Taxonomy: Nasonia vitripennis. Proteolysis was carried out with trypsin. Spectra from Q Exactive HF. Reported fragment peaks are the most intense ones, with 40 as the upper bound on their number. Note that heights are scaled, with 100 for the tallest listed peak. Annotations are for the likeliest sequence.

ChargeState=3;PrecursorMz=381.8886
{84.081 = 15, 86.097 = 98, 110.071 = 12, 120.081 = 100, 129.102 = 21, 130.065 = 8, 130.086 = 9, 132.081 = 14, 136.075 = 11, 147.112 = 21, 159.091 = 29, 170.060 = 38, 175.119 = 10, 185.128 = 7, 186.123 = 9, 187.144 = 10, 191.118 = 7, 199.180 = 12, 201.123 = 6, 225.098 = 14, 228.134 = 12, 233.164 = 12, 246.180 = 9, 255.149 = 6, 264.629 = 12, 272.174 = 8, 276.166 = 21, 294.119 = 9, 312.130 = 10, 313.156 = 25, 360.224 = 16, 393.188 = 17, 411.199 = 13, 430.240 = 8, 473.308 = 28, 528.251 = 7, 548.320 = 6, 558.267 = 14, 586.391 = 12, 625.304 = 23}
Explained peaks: 120.081 (F immonium); 86.097 (L/I immonium); 473.308 (y4); 129.102 (y1-H2O); 147.112 (y1); 393.188 (b4-H2O); 360.224 (y3); 84.081 (K-NH3 immonium); 558.267 (b5); 225.098 (b2); 411.199 (b4); 110.071 (H immonium); 228.134 (int. IN); 586.391 (y5); 312.130 (b3); 130.086 (y1-NH3); 294.119 (b3-H2O); 246.180 (y2)
Proposed peptide: SHSVFLINVK (confidence 0.99)
Chemical formula: C53H86N14O14
Calculated mass: 1142.6448 Da
Intensity explained: 60%
Bond coverage: 8 of 9
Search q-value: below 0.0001
Precursor neutral mass: 1142.644 Da